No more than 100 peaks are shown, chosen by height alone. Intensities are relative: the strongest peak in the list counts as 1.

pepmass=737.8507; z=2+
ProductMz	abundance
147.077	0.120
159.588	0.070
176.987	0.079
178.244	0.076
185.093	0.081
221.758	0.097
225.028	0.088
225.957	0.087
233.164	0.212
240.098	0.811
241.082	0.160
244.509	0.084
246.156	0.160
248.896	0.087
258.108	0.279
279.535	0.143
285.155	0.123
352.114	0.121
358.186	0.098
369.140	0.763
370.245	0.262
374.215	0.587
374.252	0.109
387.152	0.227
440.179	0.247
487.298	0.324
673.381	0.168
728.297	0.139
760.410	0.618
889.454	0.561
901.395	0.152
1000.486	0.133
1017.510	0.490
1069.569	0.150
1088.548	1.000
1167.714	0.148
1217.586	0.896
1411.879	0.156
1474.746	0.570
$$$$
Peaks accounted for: 246.156 [y2 +AR], 374.215 [y3 +Q], 487.298 [y4 +L], 673.381 [y5 +W], 760.410 [y6 +S], 889.454 [y7 +E], 1017.510 [y8 +Q], 1088.548 [y9 +A], 1217.586 [y10 +E], 258.108 [b2 +EQ], 387.152 [b3 +E], 1000.486 [y8-17], 240.098 [b2-18], 241.082 [b2-17], 369.140 [b3-18], 440.179 [b4-18]
Proposed sequence: EQEAQESWLQAR
Confidence: almost certain
Modifications: none
Calculated mass: 1473.6848 Da
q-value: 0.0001
Protein match: Rho guanine nucleotide exchange factor 28 (Arhgef28, P97433)
Residues: 1461-1472
Protein's organism: Mus musculus
Precursor neutral mass: 1473.687 Da
Order not shown by the fragments: E1-Q2, A11-R12

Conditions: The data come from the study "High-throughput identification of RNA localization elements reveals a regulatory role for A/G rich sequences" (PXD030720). The sample material stems from Mus musculus. Sample conditions: material: RNA pull-down eluate from differentiated neuronal cell lysate; extract: desthiobiotinylated RNA affinity purification. Proteins were proteolysed with trypsin. Instrument for these spectra: Q Exactive HF. Multiply charged fragments may be listed at their singly charged m/z, since the data were charge-deconvoluted.